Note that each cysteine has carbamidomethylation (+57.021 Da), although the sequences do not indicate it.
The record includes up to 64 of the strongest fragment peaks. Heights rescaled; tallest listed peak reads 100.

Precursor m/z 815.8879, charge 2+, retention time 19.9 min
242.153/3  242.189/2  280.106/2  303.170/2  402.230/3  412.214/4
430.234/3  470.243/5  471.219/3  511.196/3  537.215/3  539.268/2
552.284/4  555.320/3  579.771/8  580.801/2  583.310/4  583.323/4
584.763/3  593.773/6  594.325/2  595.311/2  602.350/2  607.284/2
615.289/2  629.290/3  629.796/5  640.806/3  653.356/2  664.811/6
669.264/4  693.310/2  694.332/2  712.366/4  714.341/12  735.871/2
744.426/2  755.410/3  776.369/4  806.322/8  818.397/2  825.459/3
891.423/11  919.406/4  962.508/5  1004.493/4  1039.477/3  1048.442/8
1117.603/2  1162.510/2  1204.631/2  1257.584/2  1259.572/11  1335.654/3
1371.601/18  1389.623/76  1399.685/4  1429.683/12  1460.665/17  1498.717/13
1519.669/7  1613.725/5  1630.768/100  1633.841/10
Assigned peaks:
ion	m/z
y4	511.196
y6	669.264
y7	806.322
y8	919.406
y9	1048.442
y12	1389.623
y13	1460.665
b3	242.153
b5	470.243
b6	583.323
b7	712.366
b8	825.459
b9	962.508
b12(2+)	640.806
b13(2+)	714.341
b14	1498.717
y12-H2O	1371.601
parent	1630.768
Best candidate: LGAPMIELHTGCFAN
Estimated probability: 99%
PTMs: only the fixed ones | Monoisotopic mass: 1629.7643 Da | Bond coverage: 11 of 14 | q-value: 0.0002 | Source protein: Pyridoxine 5'-phosphate synthase (pdxJ, B2URE7) | Protein positions: 151-165 | Observed mass: 1629.761 Da | Residues the ladder does not order: L1-G2, P4-M5, T10-G11

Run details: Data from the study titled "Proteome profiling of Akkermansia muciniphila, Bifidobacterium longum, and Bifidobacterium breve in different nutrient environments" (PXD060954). Species: Akkermansia muciniphila ATCC BAA-835. Experimental condition: strain: ATCC BAA-835; treatment: monoculture; medium: BHI base medium; material: cell pellet; time: 24 h. Enzyme used for proteolysis: trypsin. Instrument | timsTOF Pro.